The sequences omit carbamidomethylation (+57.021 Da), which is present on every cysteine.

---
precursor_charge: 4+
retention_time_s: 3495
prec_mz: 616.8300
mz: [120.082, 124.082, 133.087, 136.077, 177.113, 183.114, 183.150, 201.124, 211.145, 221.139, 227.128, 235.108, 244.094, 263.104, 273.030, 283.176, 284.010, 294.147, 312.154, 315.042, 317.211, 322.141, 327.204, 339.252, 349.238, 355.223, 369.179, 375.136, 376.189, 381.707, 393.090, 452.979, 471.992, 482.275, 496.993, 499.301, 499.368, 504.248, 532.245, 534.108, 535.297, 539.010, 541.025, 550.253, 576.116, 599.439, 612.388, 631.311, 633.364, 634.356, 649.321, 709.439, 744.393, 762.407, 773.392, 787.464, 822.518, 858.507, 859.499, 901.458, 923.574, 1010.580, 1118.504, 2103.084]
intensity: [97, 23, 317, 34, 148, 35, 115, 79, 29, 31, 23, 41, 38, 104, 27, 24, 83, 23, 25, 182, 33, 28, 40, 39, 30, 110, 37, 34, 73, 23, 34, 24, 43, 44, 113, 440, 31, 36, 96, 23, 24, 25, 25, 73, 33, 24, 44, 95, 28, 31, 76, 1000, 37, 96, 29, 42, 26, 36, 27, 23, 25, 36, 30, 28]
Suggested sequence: EVTGYVLVAMNEFSTLPLPNLR with an M+1 precursor (70%) / EVTGYVLVAMN[+0.9840]EFSTLPLPNLR (15%)
Source protein: Receptor tyrosine-protein kinase erbB-3 (ERBB3, P21860)
Residues: 82-103
Observed mass: 2463.291 Da (M+1 peak)
Annotation for the first candidate: {"120.082": "imm. F", "136.077": "imm. Y", "183.150": "int LP-CO", "201.124": "a2+", "211.145": "int LP", "235.108": "int FS", "244.094": "int NE", "312.154": "b3-H2O+", "322.141": "int TGY", "355.223": "y6++", "369.179": "b4-H2O+", "375.136": "int MNE", "482.275": "y4-NH3+", "499.301": "y4+", "532.245": "b5-H2O+", "550.253": "b5+", "612.388": "y5+", "631.311": "b6-H2O+", "649.321": "b6+", "709.439": "y6+", "744.393": "b7-H2O+", "762.407": "b7+", "822.518": "y7+", "923.574": "y8+"}

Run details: Species: Homo sapiens. Proteolysis: trypsin. The peptide ions were fragmented by HCD.